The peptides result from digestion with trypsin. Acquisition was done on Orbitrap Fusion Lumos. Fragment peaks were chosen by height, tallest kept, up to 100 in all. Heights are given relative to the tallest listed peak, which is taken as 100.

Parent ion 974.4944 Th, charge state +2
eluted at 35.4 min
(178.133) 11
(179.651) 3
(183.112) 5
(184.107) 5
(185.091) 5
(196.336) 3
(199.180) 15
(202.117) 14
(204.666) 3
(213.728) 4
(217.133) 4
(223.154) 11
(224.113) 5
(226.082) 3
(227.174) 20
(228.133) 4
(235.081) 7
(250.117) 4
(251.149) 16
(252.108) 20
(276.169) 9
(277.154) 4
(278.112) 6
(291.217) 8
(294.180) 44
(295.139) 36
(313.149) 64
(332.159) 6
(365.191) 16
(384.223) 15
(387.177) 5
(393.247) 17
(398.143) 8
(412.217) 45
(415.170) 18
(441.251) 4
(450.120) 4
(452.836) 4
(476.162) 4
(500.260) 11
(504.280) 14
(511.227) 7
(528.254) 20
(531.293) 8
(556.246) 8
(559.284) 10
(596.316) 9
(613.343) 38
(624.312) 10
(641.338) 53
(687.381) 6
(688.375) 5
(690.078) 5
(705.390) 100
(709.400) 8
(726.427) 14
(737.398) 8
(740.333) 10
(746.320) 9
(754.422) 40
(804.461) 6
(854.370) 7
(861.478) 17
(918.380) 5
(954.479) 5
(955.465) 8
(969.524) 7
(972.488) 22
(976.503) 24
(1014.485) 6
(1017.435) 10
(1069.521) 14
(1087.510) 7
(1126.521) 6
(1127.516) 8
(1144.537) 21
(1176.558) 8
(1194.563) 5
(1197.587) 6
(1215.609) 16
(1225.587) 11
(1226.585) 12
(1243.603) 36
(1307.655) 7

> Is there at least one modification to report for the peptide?
Yes, namely dioxidation on W7.

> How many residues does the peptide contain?
Number of residues: 16.

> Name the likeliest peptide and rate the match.
ILYNHLW(diox)DGVPSQVFK
Confidence: 0.90

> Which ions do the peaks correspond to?
y6	705.390
internal PSQ	313.149
b5	641.338
internal VPSQ	412.217
y2	294.180
b6	754.422
a5	613.343
b10	1243.603
internal PSQ-H2O	295.139
y9	976.503
b7	972.488
b9	1144.537
internal LYNH	528.254
b2	227.174
internal NH	252.108
internal YNH	415.170
y8	861.478
y3	393.247
internal NHL	365.191
internal HL	251.149
a10	1215.609
a2	199.180
a6	726.427
b4	504.280
b10-NH3	1226.585
internal HL-CO	223.154
b10-H2O	1225.587
internal PSQVF	559.284
b5-NH3	624.312
y2-H2O	276.169
y10-H2O	1176.558
b7-NH3	955.465
b9-NH3	1127.516
b6-NH3	737.398
b8	1087.510
y11	1307.655
y6-H2O	687.381
b9-H2O	1126.521
internal YN	278.112
internal LW(diox)	332.159
y7	804.461
internal NH-CO	224.113
y10	1194.563
b7-H2O	954.479
internal PS	185.091
internal YN-CO	250.117
internal QV	228.133
y2-NH3	277.154

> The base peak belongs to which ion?
The ion y6 accounts for m/z 705.390: the last 6 residues (PSQVFK), charge 1+.

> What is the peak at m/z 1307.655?
At m/z 1307.655 the ion is y11, which denotes the last 11 residues (LWDGVPSQVFK), charge 1+.

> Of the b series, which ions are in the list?
b2, b4, b5, b6, b7, b8, b9 and b10.